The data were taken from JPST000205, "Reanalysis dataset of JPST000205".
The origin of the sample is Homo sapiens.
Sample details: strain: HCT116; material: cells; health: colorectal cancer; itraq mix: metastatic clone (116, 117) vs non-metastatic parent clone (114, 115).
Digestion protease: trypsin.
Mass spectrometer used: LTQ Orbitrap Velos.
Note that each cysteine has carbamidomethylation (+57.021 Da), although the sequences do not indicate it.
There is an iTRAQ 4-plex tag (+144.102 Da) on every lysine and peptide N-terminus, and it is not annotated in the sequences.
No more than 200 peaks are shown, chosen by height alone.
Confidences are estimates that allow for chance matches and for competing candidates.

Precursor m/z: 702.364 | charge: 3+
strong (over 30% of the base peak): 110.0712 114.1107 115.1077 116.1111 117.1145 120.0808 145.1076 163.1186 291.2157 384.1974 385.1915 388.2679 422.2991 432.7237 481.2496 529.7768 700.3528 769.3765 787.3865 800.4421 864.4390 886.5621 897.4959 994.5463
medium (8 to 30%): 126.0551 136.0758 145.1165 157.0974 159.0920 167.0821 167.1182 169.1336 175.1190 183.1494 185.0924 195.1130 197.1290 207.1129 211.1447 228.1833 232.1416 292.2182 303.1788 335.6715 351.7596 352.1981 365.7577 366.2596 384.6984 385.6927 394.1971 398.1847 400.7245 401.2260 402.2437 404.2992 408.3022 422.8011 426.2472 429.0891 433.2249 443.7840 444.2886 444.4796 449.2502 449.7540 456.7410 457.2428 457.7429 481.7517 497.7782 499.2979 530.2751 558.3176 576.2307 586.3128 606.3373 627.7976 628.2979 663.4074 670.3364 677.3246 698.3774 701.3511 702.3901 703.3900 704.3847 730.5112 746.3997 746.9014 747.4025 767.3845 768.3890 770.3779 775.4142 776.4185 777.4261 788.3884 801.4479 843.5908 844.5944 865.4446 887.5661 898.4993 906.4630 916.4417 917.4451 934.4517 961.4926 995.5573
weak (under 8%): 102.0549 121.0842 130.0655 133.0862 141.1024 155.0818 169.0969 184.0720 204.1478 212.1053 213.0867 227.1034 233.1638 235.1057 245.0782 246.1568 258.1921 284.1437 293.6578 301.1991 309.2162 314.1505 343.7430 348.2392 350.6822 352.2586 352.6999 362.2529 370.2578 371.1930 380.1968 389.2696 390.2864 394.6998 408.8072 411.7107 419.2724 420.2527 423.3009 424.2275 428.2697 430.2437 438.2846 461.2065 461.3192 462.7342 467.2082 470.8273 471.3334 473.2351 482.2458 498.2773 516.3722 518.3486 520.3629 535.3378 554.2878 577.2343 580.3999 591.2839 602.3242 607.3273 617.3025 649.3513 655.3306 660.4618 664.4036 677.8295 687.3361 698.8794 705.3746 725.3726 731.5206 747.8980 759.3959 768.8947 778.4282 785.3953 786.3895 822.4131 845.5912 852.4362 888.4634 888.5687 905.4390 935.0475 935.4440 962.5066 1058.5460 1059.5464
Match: SAPWNSFLPPPPPM[Oxidation]PGPR - confident
Chemical formula: C96[13C]3H145N24[15N]O24S | Intensity explained: 52% | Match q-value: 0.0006 | Protein match: Survival motor neuron protein (SMN1, Q16637) | Organism: Homo sapiens | Order not shown by the fragments: P3-W4, P13-M14, P15-P17
Peak assignments: 120.0808 is imm F | 115.1077 is reporter | 114.1107 is reporter | 117.1145 is reporter | 116.1111 is reporter | 432.7237 is y(8)^2 | 481.2496 is y(9)^2 | 769.3765 is b(6)-18 | 787.3865 is b(6) | 800.4421 is y(8)-64 | 384.1974 is y(7)^2 | 864.4390 is y(8) | 145.1076 is whole tag | 994.5463 is y(10)-64 | 529.7768 is y(10)^2 | 897.4959 is y(9)-64 | 700.3528 is b(5) | 703.3900 is y(7)-64 | 767.3845 is y(7) | 352.1981 is y(7)-64^2 | 916.4417 is b(7)-18 | 481.7517 is y(9)^2+i | 449.2502 is y(9)-64^2 | 433.2249 is y(8)^2+i | 400.7245 is y(8)-64^2 | 586.3128 is b(4) | 934.4517 is b(7) | 995.5573 is y(10)-64+i | 801.4479 is y(8)-64+i | 303.1788 is b(2) | 770.3779 is b(6)-18+i | 768.3890 is y(7)+i | 865.4446 is y(8)+i | 175.1190 is y(1) | 670.3364 is y(6) | 701.3511 is b(5)+i | 232.1416 is b(1) | 898.4993 is y(9)-64+i | 530.2751 is y(10)^2+i | 384.6984 is y(7)^2+i | 961.4926 is y(9) | 426.2472 is y(4) | 497.7782 is y(10)-64^2 | 606.3373 is y(6)-64 | 335.6715 is y(6)^2 | 788.3884 is b(6)+i | 159.0920 is imm W | 558.3176 is a(4) | 906.4630 is a(7) | 917.4451 is b(7)-18+i | 401.2260 is y(8)-64^2+i | 398.1847 is int PWN | 449.7540 is y(9)-64^2+i | 759.3959 is a(6) | 1058.5460 is y(10) | 498.2773 is y(10)-64^2+i | 121.0842 is imm F+i | 1059.5464 is y(10)+i | 352.6999 is y(7)-64^2+i | 204.1478 is a(1)